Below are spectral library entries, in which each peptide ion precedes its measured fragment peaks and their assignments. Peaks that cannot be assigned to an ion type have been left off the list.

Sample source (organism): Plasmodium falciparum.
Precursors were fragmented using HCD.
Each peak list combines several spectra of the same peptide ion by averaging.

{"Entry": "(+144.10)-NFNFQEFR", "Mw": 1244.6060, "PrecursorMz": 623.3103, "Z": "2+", "productMz": [145.11, 158.09, 175.12, 231.16, 234.12, 259.15, 262.12, 276.13, 305.16, 322.19, 390.18, 406.22, 451.23, 520.26, 562.26, 579.29, 614.80, 639.34, 667.33, 726.36, 795.39, 823.37, 840.40, 924.44, 987.47], "i": [72, 33, 87, 17, 16, 59, 37, 13, 27, 100, 7, 12, 9, 40, 8, 13, 10, 12, 18, 19, 10, 7, 20, 8, 30], "ann": ["cleaved tag", "y1-NH3+", "y1+", "a1+", "int FN-CO", "b1+", "int FN", "int FQ", "y2-NH3+", "y2+", "int NFQ", "b2+", "y3+", "b3+", "y4-NH3+", "y4+", "precursor-NH3++", "a4+", "b4+", "y5+", "b5+", "y6-NH3+", "y6+", "b6+", "y7+"]}
Probability correct: 99%